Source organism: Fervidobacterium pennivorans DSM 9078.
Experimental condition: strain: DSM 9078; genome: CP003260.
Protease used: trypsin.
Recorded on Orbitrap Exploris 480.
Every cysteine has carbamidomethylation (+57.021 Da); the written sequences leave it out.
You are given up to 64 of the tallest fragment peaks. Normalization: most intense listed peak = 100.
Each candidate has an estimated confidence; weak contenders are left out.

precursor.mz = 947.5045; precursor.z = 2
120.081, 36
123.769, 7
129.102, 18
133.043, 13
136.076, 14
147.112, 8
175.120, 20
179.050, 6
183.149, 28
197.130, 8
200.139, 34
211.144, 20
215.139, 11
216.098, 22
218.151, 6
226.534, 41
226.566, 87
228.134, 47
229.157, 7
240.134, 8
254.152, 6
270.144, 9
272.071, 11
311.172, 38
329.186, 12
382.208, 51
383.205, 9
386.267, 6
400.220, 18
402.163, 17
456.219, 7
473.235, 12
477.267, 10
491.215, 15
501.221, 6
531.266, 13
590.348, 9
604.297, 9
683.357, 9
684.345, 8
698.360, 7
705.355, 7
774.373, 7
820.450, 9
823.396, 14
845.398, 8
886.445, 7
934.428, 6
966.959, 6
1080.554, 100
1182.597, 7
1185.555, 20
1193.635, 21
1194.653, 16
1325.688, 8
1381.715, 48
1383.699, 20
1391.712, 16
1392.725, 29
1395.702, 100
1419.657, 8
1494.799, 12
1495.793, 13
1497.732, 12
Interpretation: NLTAIGMIPYTEITSAAK (firm, 99%)
Error: +1.4 ppm
Share of listed intensity explained: 42%
Cleavages seen: 11 of 17
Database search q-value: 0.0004
Neutral mass: 1892.994 Da
Peptide ends: one end was not made by the enzyme
Assigned peaks:
120.081, 36 "?"
123.769, 7 "?"
129.102, 18 "y1-H2O"
133.043, 13 "?"
136.076, 14 "immonium Y"
147.112, 8 "y1"
175.120, 20 "?"
179.050, 6 "?"
183.149, 28 "?"
197.130, 8 "?"
200.139, 34 "a2"
211.144, 20 "?"
215.139, 11 "?"
216.098, 22 "?"
218.151, 6 "y2"
226.534, 41 "?"
226.566, 87 "?"
228.134, 47 "b2"
229.157, 7 "?"
240.134, 8 "?"
254.152, 6 "?"
270.144, 9 "?"
272.071, 11 "?"
311.172, 38 "b3-H2O"
329.186, 12 "b3"
382.208, 51 "b4-H2O"
383.205, 9 "?"
386.267, 6 "?"
400.220, 18 "b4"
402.163, 17 "?"
456.219, 7 "?"
473.235, 12 "?"
477.267, 10 "y5"
491.215, 15 "int. PYTE"
501.221, 6 "?"
531.266, 13 "?"
590.348, 9 "y6"
604.297, 9 "int. PYTEI"
683.357, 9 "b7-H2O"
684.345, 8 "b7-NH3"
698.360, 7 "?"
705.355, 7 "?"
774.373, 7 "?"
820.450, 9 "y8"
823.396, 14 "?"
845.398, 8 "?"
886.445, 7 "?"
934.428, 6 "?"
966.959, 6 "?"
1080.554, 100 "y10"
1182.597, 7 "?"
1185.555, 20 "?"
1193.635, 21 "y11"
1194.653, 16 "?"
1325.688, 8 "?"
1381.715, 48 "y13"
1383.699, 20 "?"
1391.712, 16 "?"
1392.725, 29 "?"
1395.702, 100 "?"
1419.657, 8 "?"
1494.799, 12 "y14"
1495.793, 13 "y14 13C"
1497.732, 12 "?"